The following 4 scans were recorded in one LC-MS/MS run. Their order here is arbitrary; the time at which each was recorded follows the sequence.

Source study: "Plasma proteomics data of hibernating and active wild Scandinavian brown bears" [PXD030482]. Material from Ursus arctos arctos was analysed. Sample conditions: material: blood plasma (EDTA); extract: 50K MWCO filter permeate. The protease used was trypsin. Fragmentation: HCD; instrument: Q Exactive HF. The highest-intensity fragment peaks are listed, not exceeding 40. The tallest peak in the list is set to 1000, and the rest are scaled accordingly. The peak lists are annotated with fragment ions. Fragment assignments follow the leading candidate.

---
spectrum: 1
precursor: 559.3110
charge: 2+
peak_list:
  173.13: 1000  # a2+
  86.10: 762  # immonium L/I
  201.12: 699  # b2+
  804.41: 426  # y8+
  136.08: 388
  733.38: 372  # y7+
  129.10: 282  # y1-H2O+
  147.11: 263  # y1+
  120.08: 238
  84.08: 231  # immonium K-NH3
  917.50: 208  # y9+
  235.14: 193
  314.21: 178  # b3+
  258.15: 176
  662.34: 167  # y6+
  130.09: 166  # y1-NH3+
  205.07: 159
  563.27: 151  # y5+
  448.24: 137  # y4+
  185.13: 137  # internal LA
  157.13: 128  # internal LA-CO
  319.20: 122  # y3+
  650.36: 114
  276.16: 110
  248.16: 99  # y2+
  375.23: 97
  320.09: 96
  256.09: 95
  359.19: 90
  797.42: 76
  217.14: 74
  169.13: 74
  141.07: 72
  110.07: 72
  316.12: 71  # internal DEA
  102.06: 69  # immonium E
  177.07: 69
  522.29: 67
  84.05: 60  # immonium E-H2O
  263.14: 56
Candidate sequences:
#1 SLLAAVDEATK, 99%
Retention time: 29.9 min

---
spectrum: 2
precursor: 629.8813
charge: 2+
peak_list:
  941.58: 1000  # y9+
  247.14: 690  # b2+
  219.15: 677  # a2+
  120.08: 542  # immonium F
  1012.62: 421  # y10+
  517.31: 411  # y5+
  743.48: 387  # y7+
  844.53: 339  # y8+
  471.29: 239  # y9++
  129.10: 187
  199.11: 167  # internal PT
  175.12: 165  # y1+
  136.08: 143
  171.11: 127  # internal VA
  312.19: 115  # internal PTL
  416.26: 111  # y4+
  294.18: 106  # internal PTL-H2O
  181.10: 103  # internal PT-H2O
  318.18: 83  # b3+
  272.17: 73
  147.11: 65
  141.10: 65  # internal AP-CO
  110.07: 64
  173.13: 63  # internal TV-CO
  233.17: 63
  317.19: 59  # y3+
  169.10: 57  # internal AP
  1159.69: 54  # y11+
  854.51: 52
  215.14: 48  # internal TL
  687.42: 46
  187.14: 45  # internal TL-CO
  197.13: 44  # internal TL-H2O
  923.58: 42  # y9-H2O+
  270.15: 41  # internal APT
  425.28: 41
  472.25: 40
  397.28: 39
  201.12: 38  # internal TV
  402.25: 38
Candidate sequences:
#1 VFAPTLLTVAAR, 99%
Retention time: 34.9 min

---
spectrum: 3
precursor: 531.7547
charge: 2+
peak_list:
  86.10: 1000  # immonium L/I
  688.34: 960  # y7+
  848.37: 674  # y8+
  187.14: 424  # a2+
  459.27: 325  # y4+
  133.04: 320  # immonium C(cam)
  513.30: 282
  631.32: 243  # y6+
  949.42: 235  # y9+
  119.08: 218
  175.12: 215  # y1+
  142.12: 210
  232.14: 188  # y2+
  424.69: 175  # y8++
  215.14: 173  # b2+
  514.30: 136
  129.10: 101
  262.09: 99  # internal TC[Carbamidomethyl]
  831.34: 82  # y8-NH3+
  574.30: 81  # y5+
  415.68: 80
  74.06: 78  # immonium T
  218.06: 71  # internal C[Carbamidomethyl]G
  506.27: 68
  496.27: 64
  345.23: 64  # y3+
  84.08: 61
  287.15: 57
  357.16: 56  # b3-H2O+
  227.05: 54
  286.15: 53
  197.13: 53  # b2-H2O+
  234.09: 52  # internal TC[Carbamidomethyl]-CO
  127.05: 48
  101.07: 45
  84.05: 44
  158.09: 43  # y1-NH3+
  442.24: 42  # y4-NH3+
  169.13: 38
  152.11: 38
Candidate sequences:
#1 ITC[Carbamidomethyl]GGN[Deamidated]NIGR, 98%
Retention time: 19.1 min

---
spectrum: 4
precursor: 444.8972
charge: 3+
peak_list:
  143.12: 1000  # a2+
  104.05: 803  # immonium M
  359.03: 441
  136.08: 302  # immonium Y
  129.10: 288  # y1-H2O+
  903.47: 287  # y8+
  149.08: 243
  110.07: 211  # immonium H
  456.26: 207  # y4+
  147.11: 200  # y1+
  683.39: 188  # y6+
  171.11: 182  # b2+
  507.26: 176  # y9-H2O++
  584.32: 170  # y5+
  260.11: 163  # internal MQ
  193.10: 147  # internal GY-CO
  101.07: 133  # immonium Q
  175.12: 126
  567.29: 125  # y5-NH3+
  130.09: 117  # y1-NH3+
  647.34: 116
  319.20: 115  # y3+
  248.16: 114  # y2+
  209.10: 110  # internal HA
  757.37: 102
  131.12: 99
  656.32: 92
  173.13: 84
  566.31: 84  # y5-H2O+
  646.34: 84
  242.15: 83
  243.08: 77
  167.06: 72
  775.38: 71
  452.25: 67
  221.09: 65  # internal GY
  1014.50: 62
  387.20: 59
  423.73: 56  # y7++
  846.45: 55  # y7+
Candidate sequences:
#1 GLMQGYVQHATK, 99%
Retention time: 22.1 min